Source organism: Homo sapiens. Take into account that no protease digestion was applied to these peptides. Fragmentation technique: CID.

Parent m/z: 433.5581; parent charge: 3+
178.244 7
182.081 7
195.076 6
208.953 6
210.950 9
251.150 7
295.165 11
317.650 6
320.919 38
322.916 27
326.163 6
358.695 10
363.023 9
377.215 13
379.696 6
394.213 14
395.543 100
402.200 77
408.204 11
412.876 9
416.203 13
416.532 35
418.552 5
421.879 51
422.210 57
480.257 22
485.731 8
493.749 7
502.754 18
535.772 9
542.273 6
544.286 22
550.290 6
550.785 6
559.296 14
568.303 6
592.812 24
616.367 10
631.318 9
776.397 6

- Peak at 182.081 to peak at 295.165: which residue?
  A residue mass of 113.084, that of leucine or isoleucine (L/I), matches the observed gap of 113.084.

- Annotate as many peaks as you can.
  182.081: y1, 195.076: b2-17, 295.165: y2, 326.163: b6-17(2+), 394.213: y6(2+), 395.543: y10(3+), 480.257: y8(2+), 493.749: b9-18(2+), 502.754: b9(2+), 535.772: y9-17(2+), 544.286: y9(2+), 550.290: b10-18(2+), 550.785: b10-17(2+), 559.296: b10(2+), 592.812: y10(2+), 631.318: y5

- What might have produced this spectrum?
  NPQTARQAHLY (0.99)